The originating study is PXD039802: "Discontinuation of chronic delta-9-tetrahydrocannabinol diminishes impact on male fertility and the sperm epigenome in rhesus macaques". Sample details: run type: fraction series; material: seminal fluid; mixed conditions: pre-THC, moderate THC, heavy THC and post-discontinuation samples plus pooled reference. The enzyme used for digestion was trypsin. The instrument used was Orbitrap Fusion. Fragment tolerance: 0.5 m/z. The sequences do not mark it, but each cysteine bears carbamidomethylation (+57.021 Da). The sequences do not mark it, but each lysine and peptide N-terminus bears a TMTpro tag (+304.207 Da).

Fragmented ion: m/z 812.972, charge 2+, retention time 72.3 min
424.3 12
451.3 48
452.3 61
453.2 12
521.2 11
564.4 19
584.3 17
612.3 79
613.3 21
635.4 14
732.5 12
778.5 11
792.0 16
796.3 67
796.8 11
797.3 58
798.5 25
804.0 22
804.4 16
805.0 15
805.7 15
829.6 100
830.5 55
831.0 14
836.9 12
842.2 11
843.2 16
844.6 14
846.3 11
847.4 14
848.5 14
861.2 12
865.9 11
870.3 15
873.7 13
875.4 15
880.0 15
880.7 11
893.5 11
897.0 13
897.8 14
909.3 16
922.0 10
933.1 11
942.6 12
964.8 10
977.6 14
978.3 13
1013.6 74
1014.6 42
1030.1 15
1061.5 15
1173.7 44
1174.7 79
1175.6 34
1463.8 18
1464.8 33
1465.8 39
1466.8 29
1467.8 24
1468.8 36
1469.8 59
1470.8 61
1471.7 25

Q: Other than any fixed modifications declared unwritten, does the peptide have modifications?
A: None to report.

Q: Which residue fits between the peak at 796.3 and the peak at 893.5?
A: Gap: 97.2 | Match: proline (P) | Residue mass: 97.1

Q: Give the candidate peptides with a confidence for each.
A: FCPSPPALK
ID confidence: 0.99

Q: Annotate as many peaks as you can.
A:
ion	m/z
a1	424.3
y1	451.3
b1	452.3
b1 iso1	453.2
y2	564.4
a2	584.3
b2	612.3
b2 iso1	613.3
y3	635.4
y4	732.5
b4-18	778.5
b4	796.3
precursor-18^2+	804.0
y5	829.6
y5 iso1	830.5
b5-18	875.4
b5	893.5
y7	1013.6
y7 iso1	1014.6
b7	1061.5
y8	1173.7
b8	1174.7
b8 iso1	1175.6

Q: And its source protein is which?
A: Complement component C7 (C7, A0A1D5Q0A8), residues 582 to 590 (other genes whose proteins hold it: 1).

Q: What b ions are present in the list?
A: b1, b2, b4, b5, b7 and b8.